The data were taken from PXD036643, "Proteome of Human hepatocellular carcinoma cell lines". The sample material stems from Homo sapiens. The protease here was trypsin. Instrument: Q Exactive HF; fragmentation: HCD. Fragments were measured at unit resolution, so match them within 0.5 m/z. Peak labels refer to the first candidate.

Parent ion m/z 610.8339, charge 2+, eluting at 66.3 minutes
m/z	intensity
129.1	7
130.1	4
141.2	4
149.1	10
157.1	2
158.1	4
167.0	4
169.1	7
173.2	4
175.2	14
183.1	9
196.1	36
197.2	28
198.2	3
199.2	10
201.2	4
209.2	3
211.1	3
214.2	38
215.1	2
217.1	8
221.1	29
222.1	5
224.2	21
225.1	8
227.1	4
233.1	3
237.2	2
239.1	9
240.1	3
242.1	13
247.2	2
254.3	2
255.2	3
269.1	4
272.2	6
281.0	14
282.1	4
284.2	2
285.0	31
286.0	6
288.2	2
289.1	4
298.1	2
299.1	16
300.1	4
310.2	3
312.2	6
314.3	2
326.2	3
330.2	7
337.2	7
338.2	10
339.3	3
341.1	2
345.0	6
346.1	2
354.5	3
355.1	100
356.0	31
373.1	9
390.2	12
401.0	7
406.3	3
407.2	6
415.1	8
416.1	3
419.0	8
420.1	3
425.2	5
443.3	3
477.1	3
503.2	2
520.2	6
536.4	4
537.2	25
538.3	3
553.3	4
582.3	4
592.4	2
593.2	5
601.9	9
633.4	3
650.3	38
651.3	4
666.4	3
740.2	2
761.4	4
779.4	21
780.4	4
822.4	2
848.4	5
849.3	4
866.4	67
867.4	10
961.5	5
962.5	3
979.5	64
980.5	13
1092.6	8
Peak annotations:
  175.2 y1 +R
  289.1 y2 +N
  390.2 y3 +T
  537.2 y4 +F
  650.3 y5 +L
  779.4 y6 +E
  866.4 y7 +S
  979.5 y8 +L
  1092.6 y9 +L
  242.1 b2 +QL
  355.1 b3 +L
  157.1 y1-H2O
  158.1 y1-NH3
  373.1 y3-NH3
  520.2 y4-NH3
  633.4 y5-NH3
  761.4 y6-H2O
  848.4 y7-H2O
  961.5 y8-H2O
  224.2 b2-H2O
  337.2 b3-H2O
  338.2 b3-NH3
  425.2 b4-NH3
  553.3 b5-H2O
  666.4 b6-H2O
  214.2 a2
  601.9 precursor-H2O^2+
  356.0 b3 isotope
  538.3 y4 isotope
  651.3 y5 isotope
  780.4 y6 isotope
  867.4 y7 isotope
  980.5 y8 isotope
Ranked matches:
#1 QLLSELFTNR (confidence 70%)
#2 QLISELFTNR (confidence 30%)
Mass alone cannot separate the I and L versions.